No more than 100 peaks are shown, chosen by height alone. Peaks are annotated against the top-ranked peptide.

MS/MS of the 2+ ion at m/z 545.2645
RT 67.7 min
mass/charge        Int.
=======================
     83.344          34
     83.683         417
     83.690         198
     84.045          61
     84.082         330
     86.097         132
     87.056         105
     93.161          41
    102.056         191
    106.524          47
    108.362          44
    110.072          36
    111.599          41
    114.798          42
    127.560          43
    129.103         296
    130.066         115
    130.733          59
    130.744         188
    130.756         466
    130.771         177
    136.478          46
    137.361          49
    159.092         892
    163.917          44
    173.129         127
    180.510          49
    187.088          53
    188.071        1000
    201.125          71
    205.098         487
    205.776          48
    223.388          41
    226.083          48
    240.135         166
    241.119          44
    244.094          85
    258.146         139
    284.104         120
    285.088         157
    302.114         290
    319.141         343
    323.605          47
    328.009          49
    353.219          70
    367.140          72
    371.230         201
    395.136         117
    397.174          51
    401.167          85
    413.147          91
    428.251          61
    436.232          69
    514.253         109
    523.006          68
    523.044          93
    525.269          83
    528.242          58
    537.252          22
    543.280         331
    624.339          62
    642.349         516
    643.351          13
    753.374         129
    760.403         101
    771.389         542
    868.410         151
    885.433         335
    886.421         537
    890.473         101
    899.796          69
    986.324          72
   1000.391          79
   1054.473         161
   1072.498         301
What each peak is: 205.098: y1 | 319.141: y2 | 258.146: b2 | 371.230: b3 | 428.251: b4 | 543.280: b5 | 642.349: b6 | 771.389: b7 | 885.433: b8 | 187.088: y1-H2O | 302.114: y2-NH3 | 240.135: b2-H2O | 241.119: b2-NH3 | 353.219: b3-H2O | 525.269: b5-H2O | 624.339: b6-H2O | 753.374: b7-H2O | 868.410: b8-NH3 | 226.083: int EN-H2O | 244.094: int EN | 401.167: int GDVE | 84.045: immonium E-H2O | 84.082: immonium K-NH3 | 86.097: immonium L/I | 87.056: immonium N | 102.056: immonium E | 159.092: immonium W | 643.351: b6 M+1
Proposed peptides:
  KEIGDVENW, very high
Mods: none | Formula: C48H72N12O17 | Monoisotopic mass: 1088.5138 Da | Precursor error: +0.6 ppm | Intensity explained: 49% | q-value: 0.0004

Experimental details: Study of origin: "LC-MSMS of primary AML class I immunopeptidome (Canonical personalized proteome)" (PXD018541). Species: Homo sapiens. Recorded for this sample: material: xenograft tumor from NSG mouse; clinical group: acute myeloid leukemia; extract: MHC class I peptides. Note that the peptides were measured with no protease digestion. Data acquired on Q Exactive HF.